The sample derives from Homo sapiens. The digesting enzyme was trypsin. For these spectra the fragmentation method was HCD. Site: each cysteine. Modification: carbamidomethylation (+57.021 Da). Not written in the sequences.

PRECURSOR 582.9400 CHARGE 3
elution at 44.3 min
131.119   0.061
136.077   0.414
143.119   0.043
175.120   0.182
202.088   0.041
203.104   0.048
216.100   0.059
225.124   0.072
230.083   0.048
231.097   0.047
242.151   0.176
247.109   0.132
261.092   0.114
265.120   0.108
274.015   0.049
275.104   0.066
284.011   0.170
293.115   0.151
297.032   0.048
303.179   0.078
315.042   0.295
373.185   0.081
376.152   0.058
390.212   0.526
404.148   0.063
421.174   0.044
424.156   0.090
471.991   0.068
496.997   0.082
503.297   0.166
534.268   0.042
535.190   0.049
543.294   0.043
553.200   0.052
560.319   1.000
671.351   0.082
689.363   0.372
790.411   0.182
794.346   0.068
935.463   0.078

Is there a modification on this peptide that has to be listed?
No, none to report.

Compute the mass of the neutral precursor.
The value is 1745.798 Da, the product of (m/z − 1.00728) and 3.

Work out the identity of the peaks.
175.120 → y1 +R
303.179 → y2 +Q
390.212 → y3 +S
503.297 → y4 +I
560.319 → y5 +G
689.363 → y6 +E
790.411 → y7 +T
242.151 → b2 +IQ
794.346 → b6
373.185 → y3-NH3
543.294 → y5-NH3
671.351 → y6-H2O
935.463 → y8-H2O
225.124 → b2-NH3
203.104 → internal TE-CO
216.100 → internal SQ
231.097 → internal TE
247.109 → internal YT-H2O
261.092 → internal EM
265.120 → internal YT
275.104 → internal YE-H2O
293.115 → internal YE
421.174 → internal QYE
424.156 → internal YEM
553.200 → internal YEME
136.077 → imm Y

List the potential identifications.
IQYEMEYTEGISQR
P(correct): 99%

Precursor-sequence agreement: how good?
Calculated m/z 582.9383 implies an error of +2.9 ppm.

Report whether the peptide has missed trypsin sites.
No missed cleavages.